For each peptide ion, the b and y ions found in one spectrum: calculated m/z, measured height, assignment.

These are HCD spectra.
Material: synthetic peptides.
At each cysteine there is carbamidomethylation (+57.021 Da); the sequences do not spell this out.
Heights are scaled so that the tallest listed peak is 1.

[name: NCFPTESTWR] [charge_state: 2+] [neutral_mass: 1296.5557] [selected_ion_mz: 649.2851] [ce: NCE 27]
| Peak m/z | int | ion |
| :-: | :-: | :-: |
| 175.119 | 0.040 | y1 |
| 275.081 | 0.420 | b2 |
| 422.149 | 0.210 | b3 |
| 438.714 | 0.120 | y7^2+ |
| 462.246 | 0.010 | y3 |
| 512.248 | 0.080 | y8^2+ |
| 549.278 | 0.050 | y4 |
| 592.264 | 0.020 | y9^2+ |
| 678.321 | 0.030 | y5 |
| 779.368 | 0.040 | y6 |
| 876.421 | 1.000 | y7 |
| 1023.489 | 0.360 | y8 |
//

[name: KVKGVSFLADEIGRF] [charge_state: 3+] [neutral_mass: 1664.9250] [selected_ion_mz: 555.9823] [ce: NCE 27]
| Peak m/z | int | ion |
| :-: | :-: | :-: |
| 166.086 | 0.050 | y1 |
| 228.171 | 0.050 | b2 |
| 246.650 | 0.020 | y4^2+ |
| 311.171 | 0.020 | y5^2+ |
| 322.187 | 0.020 | y2 |
| 356.266 | 0.040 | b3 |
| 368.685 | 0.050 | y6^2+ |
| 373.732 | 0.150 | b7^2+ |
| 379.209 | 0.590 | y3 |
| 404.203 | 0.070 | y7^2+ |
| 430.274 | 0.260 | b8^2+ |
| 460.745 | 0.070 | y8^2+ |
| 465.792 | 0.130 | b9^2+ |
| 492.293 | 0.540 | y4 |
| 512.355 | 0.140 | b5 |
| 523.306 | 0.330 | b10^2+ |
| 534.280 | 0.020 | y9^2+ |
| 587.827 | 0.190 | b11^2+ |
| 599.388 | 0.090 | b6 |
| 621.336 | 0.420 | y5 |
| 644.369 | 0.040 | b12^2+ |
| 719.888 | 0.030 | y13^2+ |
| 736.362 | 1.000 | y6 |
| 746.456 | 0.350 | b7 |
| 750.930 | 0.030 | b14^2+ |
| 769.422 | 0.030 | y14^2+ |
| 807.400 | 0.980 | y7 |
| 859.540 | 0.190 | b8 |
| 920.484 | 0.100 | y8 |
| 930.577 | 0.060 | b9 |
| 1045.604 | 0.040 | b10 |
| 1174.647 | 0.040 | b11 |
//

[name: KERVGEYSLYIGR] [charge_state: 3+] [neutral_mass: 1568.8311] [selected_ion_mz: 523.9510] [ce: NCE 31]
| Peak m/z | int | ion |
| :-: | :-: | :-: |
| 175.119 | 0.050 | y1 |
| 232.140 | 0.150 | y2 |
| 254.648 | 0.080 | y4^2+ |
| 311.190 | 0.040 | y5^2+ |
| 345.224 | 0.420 | y3 |
| 350.193 | 0.070 | b6^2+ |
| 354.706 | 0.020 | y6^2+ |
| 431.725 | 0.140 | b7^2+ |
| 475.241 | 0.220 | b8^2+ |
| 500.759 | 0.010 | y8^2+ |
| 508.288 | 1.000 | y4 |
| 531.783 | 0.160 | b9^2+ |
| 570.336 | 0.010 | b5 |
| 613.314 | 0.050 | b10^2+ |
| 621.372 | 0.330 | y5 |
| 656.854 | 0.070 | y11^2+ |
| 669.856 | 0.010 | b11^2+ |
| 699.378 | 0.090 | b6 |
| 708.404 | 0.320 | y6 |
| 721.375 | 0.300 | y12^2+ |
| 862.442 | 0.050 | b7 |
| 871.467 | 0.050 | y7 |
| 949.474 | 0.070 | b8 |
| 1062.558 | 0.040 | b9 |
//

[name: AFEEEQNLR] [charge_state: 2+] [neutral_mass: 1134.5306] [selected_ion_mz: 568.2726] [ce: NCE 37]
| Peak m/z | int | ion |
| :-: | :-: | :-: |
| 175.119 | 0.350 | y1 |
| 219.113 | 0.600 | b2 |
| 288.203 | 0.170 | y2 |
| 348.155 | 0.060 | b3 |
| 402.246 | 0.260 | y3 |
| 477.198 | 0.010 | b4 |
| 530.305 | 0.470 | y4 |
| 659.347 | 0.580 | y5 |
| 788.390 | 0.800 | y6 |
| 917.432 | 1.000 | y7 |
| 1064.501 | 0.040 | y8 |
//

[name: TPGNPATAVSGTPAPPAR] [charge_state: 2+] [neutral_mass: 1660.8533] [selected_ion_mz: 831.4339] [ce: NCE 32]
| Peak m/z | int | ion |
| :-: | :-: | :-: |
| 175.119 | 0.050 | y1 |
| 199.108 | 0.110 | b2 |
| 256.129 | 0.100 | b3 |
| 343.209 | 0.030 | y3 |
| 370.172 | 0.520 | b4 |
| 440.262 | 0.310 | y4 |
| 467.225 | 0.030 | b5 |
| 511.299 | 0.010 | y5 |
| 538.262 | 0.100 | b6 |
| 608.352 | 0.340 | y6 |
| 639.310 | 0.050 | b7 |
| 646.852 | 0.090 | y14^2+ |
| 703.873 | 0.010 | y15^2+ |
| 709.399 | 0.070 | y7 |
| 710.347 | 0.040 | b8 |
| 766.421 | 0.240 | y8 |
| 780.910 | 0.090 | y17^2+ |
| 809.415 | 0.090 | b9 |
| 853.453 | 0.720 | y9 |
| 896.447 | 0.020 | b10 |
| 952.521 | 0.440 | y10 |
| 1023.558 | 0.460 | y11 |
| 1054.516 | 0.020 | b12 |
| 1124.606 | 0.430 | y12 |
| 1151.569 | 0.020 | b13 |
| 1195.643 | 0.160 | y13 |
| 1222.606 | 0.010 | b14 |
| 1292.696 | 1.000 | y14 |
| 1406.739 | 0.040 | y15 |
| 1463.760 | 0.140 | y16 |
//

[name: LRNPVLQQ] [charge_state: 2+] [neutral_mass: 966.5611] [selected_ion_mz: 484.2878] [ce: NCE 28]
| Peak m/z | int | ion |
| :-: | :-: | :-: |
| 147.076 | 0.640 | y1 |
| 241.148 | 0.040 | b4^2+ |
| 270.192 | 0.080 | b2 |
| 275.135 | 0.180 | y2 |
| 290.682 | 0.140 | b5^2+ |
| 347.224 | 0.060 | b6^2+ |
| 384.235 | 0.180 | b3 |
| 388.219 | 0.050 | y3 |
| 411.253 | 0.070 | b7^2+ |
| 580.357 | 0.800 | b5 |
| 584.340 | 0.030 | y5 |
| 693.441 | 1.000 | b6 |
| 821.499 | 0.850 | b7 |
//

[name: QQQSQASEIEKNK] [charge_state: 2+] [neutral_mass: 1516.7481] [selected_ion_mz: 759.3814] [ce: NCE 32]
| Peak m/z | int | ion |
| :-: | :-: | :-: |
| 147.113 | 0.130 | y1 |
| 257.124 | 0.650 | b2 |
| 261.156 | 0.790 | y2 |
| 385.183 | 0.180 | b3 |
| 389.251 | 0.500 | y3 |
| 518.293 | 0.420 | y4 |
| 567.293 | 0.190 | y10^2+ |
| 631.377 | 0.290 | y5 |
| 671.311 | 0.100 | b6 |
| 686.329 | 0.300 | b12^2+ |
| 760.420 | 0.290 | y6 |
| 847.452 | 0.740 | y7 |
| 918.489 | 0.920 | y8 |
| 1046.548 | 0.260 | y9 |
| 1133.580 | 1.000 | y10 |
| 1261.638 | 0.490 | y11 |
//

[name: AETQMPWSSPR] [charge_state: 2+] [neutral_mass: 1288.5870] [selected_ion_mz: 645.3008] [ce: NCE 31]
| Peak m/z | int | ion |
| :-: | :-: | :-: |
| 175.119 | 0.060 | y1 |
| 201.087 | 0.190 | b2 |
| 272.172 | 0.240 | y2 |
| 302.135 | 0.040 | b3 |
| 359.204 | 0.060 | y3 |
| 365.188 | 0.070 | y6^2+ |
| 430.193 | 0.050 | b4 |
| 430.708 | 0.020 | y7^2+ |
| 446.236 | 0.060 | y4 |
| 561.234 | 0.060 | b5 |
| 632.315 | 0.060 | y5 |
| 729.368 | 1.000 | y6 |
| 860.408 | 0.260 | y7 |
| 988.467 | 0.070 | y8 |
| 1089.515 | 0.080 | y9 |
//